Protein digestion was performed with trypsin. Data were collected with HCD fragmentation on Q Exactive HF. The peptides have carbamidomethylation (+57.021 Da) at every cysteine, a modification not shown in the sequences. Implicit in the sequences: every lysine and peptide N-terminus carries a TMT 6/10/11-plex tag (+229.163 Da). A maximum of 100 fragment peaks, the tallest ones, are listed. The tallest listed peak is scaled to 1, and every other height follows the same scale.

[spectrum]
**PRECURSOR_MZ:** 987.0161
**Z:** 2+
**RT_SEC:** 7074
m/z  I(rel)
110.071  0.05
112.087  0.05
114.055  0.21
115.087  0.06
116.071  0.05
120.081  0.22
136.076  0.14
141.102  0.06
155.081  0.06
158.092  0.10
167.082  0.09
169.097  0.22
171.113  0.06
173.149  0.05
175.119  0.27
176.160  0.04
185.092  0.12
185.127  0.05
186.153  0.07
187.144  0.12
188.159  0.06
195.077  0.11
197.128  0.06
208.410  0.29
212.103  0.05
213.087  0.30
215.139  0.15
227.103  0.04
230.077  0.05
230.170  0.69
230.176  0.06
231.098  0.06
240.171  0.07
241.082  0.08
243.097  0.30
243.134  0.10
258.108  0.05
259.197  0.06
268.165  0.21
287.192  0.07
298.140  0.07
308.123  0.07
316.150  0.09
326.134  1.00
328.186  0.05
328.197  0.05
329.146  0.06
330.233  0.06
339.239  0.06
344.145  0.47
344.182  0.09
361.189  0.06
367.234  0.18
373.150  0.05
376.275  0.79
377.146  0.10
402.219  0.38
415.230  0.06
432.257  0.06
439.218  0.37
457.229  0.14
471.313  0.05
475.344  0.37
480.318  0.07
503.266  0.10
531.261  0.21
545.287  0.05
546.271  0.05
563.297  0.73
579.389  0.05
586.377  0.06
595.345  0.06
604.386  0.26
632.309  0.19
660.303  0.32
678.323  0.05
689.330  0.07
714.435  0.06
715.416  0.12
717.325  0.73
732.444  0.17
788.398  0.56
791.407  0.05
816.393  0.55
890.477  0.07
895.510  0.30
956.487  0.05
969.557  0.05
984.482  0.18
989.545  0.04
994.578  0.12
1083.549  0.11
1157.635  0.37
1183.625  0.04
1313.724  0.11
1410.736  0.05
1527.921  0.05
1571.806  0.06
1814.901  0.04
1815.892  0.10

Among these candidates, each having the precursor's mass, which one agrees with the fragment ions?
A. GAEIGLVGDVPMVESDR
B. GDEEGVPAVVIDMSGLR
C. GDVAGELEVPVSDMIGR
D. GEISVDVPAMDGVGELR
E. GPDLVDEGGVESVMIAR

B. b and y ions that find a matching peak: 2 for A, 19 for B, 5 for C, 3 for D and 2 for E.

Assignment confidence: 0.99
Assignments: Imm-R-NH3 (112.09) | y1-NH3 (158.09) | y1 (175.12) | cleaved tag (230.17) | a1 (259.20) | int. VPA (268.17) | b1 (287.19) | int. VID (328.19) | y3-NH3 (328.20) | int. VPAV (367.23) | b2 (402.22) | y4-NH3 (415.23) | y4 (432.26) | int. PAVVI (480.32) | a3 (503.27) | b3 (531.26) | y5-H2O (545.29) | y5-NH3 (546.27) | y5 (563.30) | int. PAVVID (595.35) | a4 (632.31) | b4 (660.30) | y6 (678.32) | a5 (689.33) | b5 (717.33) | a6 (788.40) | y7 (791.41) | b6 (816.39) | y8 (890.48) | a8 (956.49) | b8 (984.48) | y9 (989.55) | b9 (1083.55) | y11 (1157.64) | y13 (1313.72) | b12 (1410.74) | y15 (1571.81)